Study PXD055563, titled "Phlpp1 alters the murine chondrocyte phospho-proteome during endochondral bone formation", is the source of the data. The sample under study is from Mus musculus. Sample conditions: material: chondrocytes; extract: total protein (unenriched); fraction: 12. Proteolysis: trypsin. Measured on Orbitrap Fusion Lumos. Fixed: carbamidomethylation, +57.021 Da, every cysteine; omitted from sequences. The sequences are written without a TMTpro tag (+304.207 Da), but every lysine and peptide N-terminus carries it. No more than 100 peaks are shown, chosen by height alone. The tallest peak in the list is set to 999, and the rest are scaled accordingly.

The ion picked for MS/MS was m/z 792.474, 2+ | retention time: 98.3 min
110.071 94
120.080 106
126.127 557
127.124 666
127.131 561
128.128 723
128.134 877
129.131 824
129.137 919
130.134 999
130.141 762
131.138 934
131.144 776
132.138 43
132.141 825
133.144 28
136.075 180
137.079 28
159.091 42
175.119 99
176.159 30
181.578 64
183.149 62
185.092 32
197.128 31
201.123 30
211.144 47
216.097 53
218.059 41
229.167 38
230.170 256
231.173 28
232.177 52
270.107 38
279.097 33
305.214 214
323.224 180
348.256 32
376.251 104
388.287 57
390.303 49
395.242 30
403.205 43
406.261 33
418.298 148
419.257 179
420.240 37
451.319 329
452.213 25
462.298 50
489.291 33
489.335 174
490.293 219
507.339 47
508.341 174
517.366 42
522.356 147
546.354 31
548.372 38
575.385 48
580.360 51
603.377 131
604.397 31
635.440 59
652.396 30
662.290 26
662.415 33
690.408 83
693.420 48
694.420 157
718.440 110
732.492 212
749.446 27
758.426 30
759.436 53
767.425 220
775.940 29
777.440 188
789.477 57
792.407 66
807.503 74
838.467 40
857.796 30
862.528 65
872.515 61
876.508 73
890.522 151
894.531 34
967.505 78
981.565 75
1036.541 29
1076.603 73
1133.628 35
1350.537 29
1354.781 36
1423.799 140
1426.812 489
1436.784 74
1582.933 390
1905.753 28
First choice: NALSSLWGK
Confidence: 0.99
Calculated monoisotopic mass: 1582.9328 Da
Share of listed intensity explained: 71%
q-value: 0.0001
Assignments: reporter 130.134; reporter 131.138; reporter 129.137; reporter 128.134; reporter 132.141; reporter 129.131; reporter 131.144; reporter 130.141; reporter 128.128; reporter 127.124; reporter 127.131; reporter 126.127; y1 451.319; b2 490.293; intact tag 305.214; b5 777.440; b1 419.257; y2 508.341; y3 694.420; b6 890.522; b3 603.377; b4 690.408; y6 981.565; y4 807.503; b7 1076.603; a6 862.528; b6-H2O 872.515; b5-H2O 759.436; a2 462.298; a3 575.385; reporter 132.138; imm. W 159.091; b8 1133.628; y5 894.531; a4 662.415; reporter 133.144; a5 749.446